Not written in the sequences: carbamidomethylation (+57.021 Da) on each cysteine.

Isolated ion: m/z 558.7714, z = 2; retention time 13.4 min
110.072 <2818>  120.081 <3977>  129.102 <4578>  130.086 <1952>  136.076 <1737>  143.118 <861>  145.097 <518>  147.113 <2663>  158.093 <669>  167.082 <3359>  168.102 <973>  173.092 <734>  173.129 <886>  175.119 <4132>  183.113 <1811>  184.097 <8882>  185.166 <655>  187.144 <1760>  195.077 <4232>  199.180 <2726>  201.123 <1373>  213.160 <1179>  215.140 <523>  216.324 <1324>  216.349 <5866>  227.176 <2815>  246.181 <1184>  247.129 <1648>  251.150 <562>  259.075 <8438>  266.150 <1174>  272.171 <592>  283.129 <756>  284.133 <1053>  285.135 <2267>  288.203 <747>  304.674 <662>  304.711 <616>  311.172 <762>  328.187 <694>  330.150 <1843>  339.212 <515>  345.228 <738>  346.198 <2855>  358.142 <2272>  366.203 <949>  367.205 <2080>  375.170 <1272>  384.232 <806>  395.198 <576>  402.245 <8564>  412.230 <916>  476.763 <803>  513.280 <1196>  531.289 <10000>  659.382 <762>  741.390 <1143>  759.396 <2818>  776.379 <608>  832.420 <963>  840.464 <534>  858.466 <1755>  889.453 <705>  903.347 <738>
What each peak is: y1 +R 175.119, y2 +I 288.203, y3 +G 345.228, y4 +G 402.245, y5 +E 531.289, y5++ 266.150, y6 +K[Succinyl] 759.396, y7 +V 858.466, b2 +[Gln->pyro-Glu]-QM[Oxidation] 259.075, b3 +V 358.142, y1-NH3 158.093, y4-H2O 384.232, y5-H2O 513.280, y6-H2O 741.390, y7-H2O 840.464, b2-CH4SO 195.077, a3 330.150
Possible peptides:
1. [Gln->pyro-Glu]-QM[Oxidation]VK[Succinyl]EGGIR (prob. 99%)
Modified residues: cyclisation to pyroglutamate on the N-terminus, oxidation on M2 and succinylation on K4; Molecular formula: C46H77N13O17S; Calculated monoisotopic mass: 1115.5281 Da; Error: +0.1 ppm; Bond coverage: 7 of 8

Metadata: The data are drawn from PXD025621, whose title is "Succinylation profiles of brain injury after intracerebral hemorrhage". The sample originates from Mus musculus. Sample conditions: strain: C57BL/6; material: brain tissue; treatment: sham (saline injection); time: 3 days after surgery; extract: succinyllysine-enriched peptides. Digestion was done with trypsin. Mass spectrometer: Q Exactive HF. Fragmentation method: HCD.